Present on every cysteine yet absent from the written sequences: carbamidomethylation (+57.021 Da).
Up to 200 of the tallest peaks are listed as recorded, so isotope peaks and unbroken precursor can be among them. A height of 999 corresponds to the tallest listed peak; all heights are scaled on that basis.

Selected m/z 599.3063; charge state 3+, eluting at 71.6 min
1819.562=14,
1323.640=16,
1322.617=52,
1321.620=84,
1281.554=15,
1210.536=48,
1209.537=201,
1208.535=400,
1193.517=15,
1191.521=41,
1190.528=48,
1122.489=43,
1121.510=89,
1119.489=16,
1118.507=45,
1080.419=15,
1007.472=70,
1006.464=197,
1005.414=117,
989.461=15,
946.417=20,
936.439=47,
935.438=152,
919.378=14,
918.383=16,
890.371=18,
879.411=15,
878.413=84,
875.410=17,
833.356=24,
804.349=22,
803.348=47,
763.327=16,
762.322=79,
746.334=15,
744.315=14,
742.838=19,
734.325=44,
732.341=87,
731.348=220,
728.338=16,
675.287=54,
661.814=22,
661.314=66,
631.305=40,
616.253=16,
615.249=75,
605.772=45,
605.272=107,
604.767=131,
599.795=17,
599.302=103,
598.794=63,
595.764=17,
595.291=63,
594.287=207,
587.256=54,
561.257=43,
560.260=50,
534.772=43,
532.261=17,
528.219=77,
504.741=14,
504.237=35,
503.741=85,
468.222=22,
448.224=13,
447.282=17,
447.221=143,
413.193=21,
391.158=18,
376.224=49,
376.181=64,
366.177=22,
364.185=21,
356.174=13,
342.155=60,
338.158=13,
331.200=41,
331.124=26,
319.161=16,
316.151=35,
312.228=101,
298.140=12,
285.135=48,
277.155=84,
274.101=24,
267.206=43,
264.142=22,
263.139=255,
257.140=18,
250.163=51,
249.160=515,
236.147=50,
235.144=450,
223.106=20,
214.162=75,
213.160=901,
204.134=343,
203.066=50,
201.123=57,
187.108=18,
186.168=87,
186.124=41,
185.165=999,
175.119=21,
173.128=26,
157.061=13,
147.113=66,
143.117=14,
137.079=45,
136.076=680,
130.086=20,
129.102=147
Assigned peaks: a2 (185.165), b2 (213.160), imm Y (136.076), int. YI-CO (249.160), int. VY-CO (235.144), y12 (1208.535), y2 (204.134), int. VY (263.139), y7 (731.348), y6 (594.287), y12 isotope (1209.537), y10 (1006.464), y9 (935.438), y1-H2O (129.102), y5 (447.221), y12^2 (604.767), y12^2 isotope (605.272), precursor^3 (599.302), b3 (312.228), y11 (1121.510), a2 isotope (186.168), y10^2 (503.741), y8 (878.413), int. YI (277.155), y13 (1321.620), b2 isotope (214.162), y10 isotope (1007.472), y1 (147.113), y13^2 (661.314), y4 (376.181), y6 isotope (595.291), int. GFH (342.155), int. IS (201.123), y13 isotope (1322.617), int. YI-CO isotope (250.163), int. SD (203.066), int. VY-CO isotope (236.147), int. LVY (376.224), y12 2nd isotope (1210.536), y12-H2O (1190.528), int. FH (285.135), y9 isotope (936.439), imm Y isotope (137.079), y12^2 2nd isotope (605.772), y14-NH3^2 (734.325), y2-H2O (186.124), int. ISD (316.151), int. IS-CO (173.128), int. SDAG (331.124), y13^2 isotope (661.814), int. VY isotope (264.142), y9^2 (468.222), y7^2 (366.177), int. YIS (364.185), int. AGFH (413.193), y1-NH3 (130.086), y14^2 (742.838), y2-NH3 (187.108), int. FH-CO (257.140), int. DAGF (391.158), y12-H2O^2 (595.764), y3 (319.161), y8 isotope (879.411), y5 isotope (448.224), int. HFA (356.174), int. ISD-H2O (298.140)
Top candidate: VLVYISDAGFHFAGDGK
Match confidence: very strong, 99%
Competing matches: -
Theoretical neutral mass: 1794.8941 Da; Share of listed intensity explained: 84%; Cleavages seen: 15 of 16; Neutral mass: 1794.897 Da

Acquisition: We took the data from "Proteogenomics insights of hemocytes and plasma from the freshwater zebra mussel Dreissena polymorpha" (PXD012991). Taxon: Dreissena polymorpha. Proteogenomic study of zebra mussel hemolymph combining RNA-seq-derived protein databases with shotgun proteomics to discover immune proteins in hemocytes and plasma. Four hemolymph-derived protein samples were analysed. Proteins were proteolysed with trypsin. Run on Q Exactive.